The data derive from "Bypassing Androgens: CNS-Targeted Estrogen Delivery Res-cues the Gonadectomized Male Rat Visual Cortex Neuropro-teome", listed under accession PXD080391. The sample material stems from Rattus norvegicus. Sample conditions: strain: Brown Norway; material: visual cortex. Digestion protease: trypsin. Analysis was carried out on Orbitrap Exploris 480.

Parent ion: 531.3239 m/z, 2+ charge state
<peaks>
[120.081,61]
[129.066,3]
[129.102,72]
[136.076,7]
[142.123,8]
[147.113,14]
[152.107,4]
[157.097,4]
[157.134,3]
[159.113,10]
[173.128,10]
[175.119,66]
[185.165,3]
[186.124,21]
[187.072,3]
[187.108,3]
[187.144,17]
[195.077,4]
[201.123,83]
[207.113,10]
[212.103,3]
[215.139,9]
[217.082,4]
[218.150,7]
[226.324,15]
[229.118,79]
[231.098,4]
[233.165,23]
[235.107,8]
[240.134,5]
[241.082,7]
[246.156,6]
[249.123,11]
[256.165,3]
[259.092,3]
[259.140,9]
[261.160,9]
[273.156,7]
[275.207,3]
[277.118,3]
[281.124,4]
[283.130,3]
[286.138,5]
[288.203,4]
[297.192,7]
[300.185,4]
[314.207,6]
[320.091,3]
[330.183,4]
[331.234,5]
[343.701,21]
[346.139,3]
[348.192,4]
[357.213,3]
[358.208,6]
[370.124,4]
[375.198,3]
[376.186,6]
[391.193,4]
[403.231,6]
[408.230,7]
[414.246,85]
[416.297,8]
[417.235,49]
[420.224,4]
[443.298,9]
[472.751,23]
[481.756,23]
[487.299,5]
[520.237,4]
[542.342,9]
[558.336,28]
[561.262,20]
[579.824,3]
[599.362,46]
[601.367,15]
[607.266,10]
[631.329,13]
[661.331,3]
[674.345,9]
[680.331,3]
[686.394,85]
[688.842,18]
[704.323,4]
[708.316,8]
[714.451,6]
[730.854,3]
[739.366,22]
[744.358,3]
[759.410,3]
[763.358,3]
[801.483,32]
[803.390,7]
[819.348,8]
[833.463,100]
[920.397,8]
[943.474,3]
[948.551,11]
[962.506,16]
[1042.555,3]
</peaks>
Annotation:
y1: 147.113
y2: 275.207
y4: 443.298
y6: 601.367
y7: 714.451
y8: 801.483
y9: 948.551
b2: 261.160
b3: 348.192
y1-H2O: 129.102
b3-H2O: 330.183
a2: 233.165
imm F: 120.081
Best hit: IFSIASPAKK - 0.90
Modifications: none
Elemental formula: C50H84N12O13
Theoretical neutral mass: 1060.6281 Da
Mass error: +4.9 ppm
Intensity explained: 18%
Backbone bonds with an ion: 7 of 9
Protein's organism: Rattus norvegicus
Order not fixed by the main ion series: A5-S6, P7-A8